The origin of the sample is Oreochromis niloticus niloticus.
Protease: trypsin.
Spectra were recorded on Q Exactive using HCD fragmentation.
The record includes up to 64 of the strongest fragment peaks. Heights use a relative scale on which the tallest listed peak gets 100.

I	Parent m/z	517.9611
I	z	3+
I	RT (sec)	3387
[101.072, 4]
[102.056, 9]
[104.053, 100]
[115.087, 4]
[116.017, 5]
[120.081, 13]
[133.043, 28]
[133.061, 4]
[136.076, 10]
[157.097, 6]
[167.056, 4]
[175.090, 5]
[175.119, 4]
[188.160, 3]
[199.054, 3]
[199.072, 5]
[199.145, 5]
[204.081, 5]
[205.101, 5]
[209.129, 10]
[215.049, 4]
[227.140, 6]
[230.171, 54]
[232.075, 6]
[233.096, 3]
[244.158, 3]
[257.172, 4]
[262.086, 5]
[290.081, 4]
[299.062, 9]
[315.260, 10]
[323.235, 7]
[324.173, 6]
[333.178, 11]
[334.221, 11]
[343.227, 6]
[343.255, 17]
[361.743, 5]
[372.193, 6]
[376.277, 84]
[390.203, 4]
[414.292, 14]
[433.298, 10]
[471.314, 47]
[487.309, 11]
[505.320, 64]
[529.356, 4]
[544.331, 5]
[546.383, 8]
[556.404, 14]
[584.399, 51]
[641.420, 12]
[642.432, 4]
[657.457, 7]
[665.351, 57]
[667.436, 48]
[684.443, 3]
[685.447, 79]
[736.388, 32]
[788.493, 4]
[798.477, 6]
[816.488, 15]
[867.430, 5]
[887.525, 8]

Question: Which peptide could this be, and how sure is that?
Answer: [+229.1629]-IAGLTMAC[+57.0215]EK[+229.1629] [0.99]

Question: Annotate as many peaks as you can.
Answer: 104.053 is Imm-M; 376.277 is y1; 685.447 is b5; 505.320 is y2; 665.351 is y3; 230.171 is tag ion; 584.399 is b4; 667.436 is b5-H2O; 471.314 is b3; 736.388 is y4; 133.043 is Imm-C(cam); 343.255 is b1; 816.488 is b6; 556.404 is a4; 414.292 is b2; 487.309 is y2-H2O; 333.178 is y3++; 315.260 is a1; 102.056 is Imm-E; 887.525 is b7; 232.075 is int. AC[+57.0215]; 324.173 is y3-H2O++; 798.477 is b6-H2O; 867.430 is y5; 204.081 is int. AC[+57.0215]-CO; 262.086 is int. C[+57.0215]E-CO; 205.101 is int. TM-CO; 788.493 is a6; 290.081 is int. C[+57.0215]E; 244.158 is y2-H2O++; 233.096 is int. TM

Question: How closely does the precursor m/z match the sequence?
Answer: That is an error of +3.1 ppm, since the calculated m/z is 517.9595.